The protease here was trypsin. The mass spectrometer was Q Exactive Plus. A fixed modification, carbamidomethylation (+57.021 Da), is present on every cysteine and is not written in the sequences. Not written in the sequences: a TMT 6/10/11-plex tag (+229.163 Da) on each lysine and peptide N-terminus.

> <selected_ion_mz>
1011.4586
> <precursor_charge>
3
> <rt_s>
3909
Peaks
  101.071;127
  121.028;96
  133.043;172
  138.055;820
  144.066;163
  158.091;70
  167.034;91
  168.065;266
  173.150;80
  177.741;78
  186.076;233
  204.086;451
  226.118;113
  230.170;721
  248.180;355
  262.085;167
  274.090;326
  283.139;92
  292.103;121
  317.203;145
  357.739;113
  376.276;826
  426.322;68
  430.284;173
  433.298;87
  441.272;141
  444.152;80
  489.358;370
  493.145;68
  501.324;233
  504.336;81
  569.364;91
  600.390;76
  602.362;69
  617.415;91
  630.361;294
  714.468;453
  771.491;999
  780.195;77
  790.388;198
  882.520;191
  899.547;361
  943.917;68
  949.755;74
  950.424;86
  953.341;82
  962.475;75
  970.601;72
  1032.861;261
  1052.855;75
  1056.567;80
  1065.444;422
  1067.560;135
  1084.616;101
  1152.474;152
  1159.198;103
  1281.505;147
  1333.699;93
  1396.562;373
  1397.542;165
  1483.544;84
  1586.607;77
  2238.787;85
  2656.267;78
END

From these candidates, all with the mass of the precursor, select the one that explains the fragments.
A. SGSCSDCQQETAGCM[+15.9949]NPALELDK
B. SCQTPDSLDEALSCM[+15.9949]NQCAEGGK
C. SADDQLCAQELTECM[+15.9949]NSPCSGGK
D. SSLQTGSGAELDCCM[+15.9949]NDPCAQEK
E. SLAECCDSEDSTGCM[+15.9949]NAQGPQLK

E. Matched b and y ions stand at 2 for A, 3 for B, 3 for C, 2 for D and 19 for E.

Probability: 99%
Interpreted peaks:
101.071 imm. Q
133.043 imm. C(cam)
226.118 internal PQ
230.170 cleaved tag
262.085 internal M[+15.9949]N
283.139 internal QGP
317.203 b1
357.739 y4(2+)
376.276 y1
430.284 b2
489.358 y2
501.324 b3
600.390 y3-17
617.415 y3
630.361 b4
714.468 y4
771.491 y5
790.388 b5
882.520 y6-17
899.547 y6
950.424 b6
970.601 y7
1065.444 b7
1084.616 y8
1152.474 b8
1281.505 b9
1396.562 b10